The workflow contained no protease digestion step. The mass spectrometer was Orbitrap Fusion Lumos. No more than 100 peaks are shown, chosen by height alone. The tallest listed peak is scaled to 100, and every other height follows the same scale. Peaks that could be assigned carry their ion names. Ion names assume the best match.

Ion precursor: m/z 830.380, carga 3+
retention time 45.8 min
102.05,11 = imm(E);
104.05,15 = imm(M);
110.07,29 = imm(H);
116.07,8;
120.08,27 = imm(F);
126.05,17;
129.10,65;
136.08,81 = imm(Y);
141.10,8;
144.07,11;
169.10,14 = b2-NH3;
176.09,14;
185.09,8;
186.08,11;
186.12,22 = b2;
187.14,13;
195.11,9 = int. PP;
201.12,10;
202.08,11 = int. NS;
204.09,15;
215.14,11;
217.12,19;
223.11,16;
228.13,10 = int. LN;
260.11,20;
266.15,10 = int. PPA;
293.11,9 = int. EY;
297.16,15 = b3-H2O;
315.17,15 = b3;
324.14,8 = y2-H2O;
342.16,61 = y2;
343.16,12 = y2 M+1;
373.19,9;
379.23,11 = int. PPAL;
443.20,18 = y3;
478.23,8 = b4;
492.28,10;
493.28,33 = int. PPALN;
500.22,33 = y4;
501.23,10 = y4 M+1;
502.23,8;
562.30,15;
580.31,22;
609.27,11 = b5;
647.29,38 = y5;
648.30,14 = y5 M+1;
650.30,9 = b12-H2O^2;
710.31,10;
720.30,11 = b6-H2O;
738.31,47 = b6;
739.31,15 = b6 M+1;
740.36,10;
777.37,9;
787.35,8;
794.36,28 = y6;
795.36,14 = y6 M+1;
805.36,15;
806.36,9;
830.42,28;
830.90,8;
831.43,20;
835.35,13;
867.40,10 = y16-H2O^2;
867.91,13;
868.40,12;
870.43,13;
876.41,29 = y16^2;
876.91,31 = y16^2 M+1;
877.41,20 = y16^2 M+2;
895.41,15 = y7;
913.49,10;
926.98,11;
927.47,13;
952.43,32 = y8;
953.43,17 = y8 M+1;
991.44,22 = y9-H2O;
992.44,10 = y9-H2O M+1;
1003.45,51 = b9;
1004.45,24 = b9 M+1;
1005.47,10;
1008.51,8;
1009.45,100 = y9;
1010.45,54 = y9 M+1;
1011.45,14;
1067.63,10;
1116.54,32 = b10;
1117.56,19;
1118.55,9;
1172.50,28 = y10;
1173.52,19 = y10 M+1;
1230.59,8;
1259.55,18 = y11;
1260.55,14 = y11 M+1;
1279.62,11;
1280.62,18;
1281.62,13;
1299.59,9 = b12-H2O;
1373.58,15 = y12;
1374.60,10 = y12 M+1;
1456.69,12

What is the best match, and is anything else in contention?
GKEYMEPPALNSYGGTFFGTHW
Match probability: 0.99
Lower-ranked matches: nothing close